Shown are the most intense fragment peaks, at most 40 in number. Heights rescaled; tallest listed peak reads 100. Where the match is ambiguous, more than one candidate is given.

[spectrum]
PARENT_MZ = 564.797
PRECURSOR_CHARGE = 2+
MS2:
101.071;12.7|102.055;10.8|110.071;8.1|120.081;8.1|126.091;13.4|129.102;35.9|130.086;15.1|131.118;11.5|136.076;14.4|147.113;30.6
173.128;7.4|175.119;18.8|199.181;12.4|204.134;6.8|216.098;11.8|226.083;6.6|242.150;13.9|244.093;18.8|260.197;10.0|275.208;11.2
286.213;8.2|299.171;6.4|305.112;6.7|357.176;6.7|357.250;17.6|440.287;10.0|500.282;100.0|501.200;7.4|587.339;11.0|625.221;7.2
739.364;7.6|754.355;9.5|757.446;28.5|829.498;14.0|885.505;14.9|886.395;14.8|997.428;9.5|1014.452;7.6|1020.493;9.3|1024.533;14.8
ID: NEQGITEPIK
Confidence in the match: 99%
Alternatives: none in contention
Mods: none
Elemental formula: C48H81N13O18
Calculated mass: 1127.5823 Da
Explained intensity: 39%
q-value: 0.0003
Observed mass: 1127.579 Da
Identified fragments: 101.071 [imm(Q)]; 102.055 [imm(E)]; 129.102 [y1-H2O]; 130.086 [y1-NH3]; 147.113 [y1]; 216.098 [a2]; 226.083 [b2-H2O]; 244.093 [b2]; 260.197 [y2]; 299.171 [int QGI]; 357.250 [y3]; 587.339 [y5]; 757.446 [y7]; 885.505 [y8]

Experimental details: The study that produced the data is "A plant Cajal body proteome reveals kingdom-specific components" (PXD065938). The specimen is from Nicotiana benthamiana. The sample: material: leaf nuclear fractions and isolated Cajal bodies; extract: fluorescence-activated sorted nuclei and particles, crosslink reversed; method: label-free, Orbitrap Exploris 480, top20 HCD; pooled peak list. Enzymatic digestion was performed using trypsin. Fragments with a clear isotope pattern were recalculated as singly charged ions.